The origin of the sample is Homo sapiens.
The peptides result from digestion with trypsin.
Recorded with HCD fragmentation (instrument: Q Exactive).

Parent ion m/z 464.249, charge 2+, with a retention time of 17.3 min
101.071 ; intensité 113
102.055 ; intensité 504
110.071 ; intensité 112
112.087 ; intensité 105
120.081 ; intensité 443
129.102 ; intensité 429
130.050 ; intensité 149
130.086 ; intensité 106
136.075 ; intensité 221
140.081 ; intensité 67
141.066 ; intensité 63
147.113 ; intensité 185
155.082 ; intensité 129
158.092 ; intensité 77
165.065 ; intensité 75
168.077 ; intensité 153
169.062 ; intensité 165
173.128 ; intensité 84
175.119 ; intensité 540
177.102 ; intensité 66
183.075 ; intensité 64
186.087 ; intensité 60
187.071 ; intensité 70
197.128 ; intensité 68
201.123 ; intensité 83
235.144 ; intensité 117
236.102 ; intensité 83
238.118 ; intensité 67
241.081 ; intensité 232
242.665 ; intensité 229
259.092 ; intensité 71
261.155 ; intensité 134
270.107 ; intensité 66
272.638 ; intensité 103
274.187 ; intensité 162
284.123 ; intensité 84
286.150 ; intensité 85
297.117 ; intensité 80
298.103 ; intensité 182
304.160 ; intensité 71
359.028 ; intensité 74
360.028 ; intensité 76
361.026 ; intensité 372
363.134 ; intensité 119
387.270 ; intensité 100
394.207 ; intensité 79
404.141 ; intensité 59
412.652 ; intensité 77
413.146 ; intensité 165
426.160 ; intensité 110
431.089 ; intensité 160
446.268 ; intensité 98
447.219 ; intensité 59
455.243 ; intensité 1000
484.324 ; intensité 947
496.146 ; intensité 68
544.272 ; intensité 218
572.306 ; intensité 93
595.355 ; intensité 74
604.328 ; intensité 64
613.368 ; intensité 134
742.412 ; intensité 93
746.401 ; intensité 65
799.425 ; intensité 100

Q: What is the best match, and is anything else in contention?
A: QGEEPLVR - 99%

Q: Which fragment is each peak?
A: 101.071 is a1 | 102.055 is immonium E | 112.087 is immonium R-NH3 | 158.092 is a2 | 168.077 is b2-H2O | 169.062 is b2-NH3 | 175.119 is y1 | 186.087 is b2 | 187.071 is int GE | 241.081 is int EE-H2O | 242.665 is y4^2+ | 259.092 is int EE | 274.187 is y2 | 297.117 is b3-H2O | 298.103 is b3-NH3 | 387.270 is y3 | 426.160 is b4-H2O | 455.243 is prec-H2O^2+ | 484.324 is y4 | 595.355 is y5-H2O | 613.368 is y5 | 742.412 is y6 | 799.425 is y7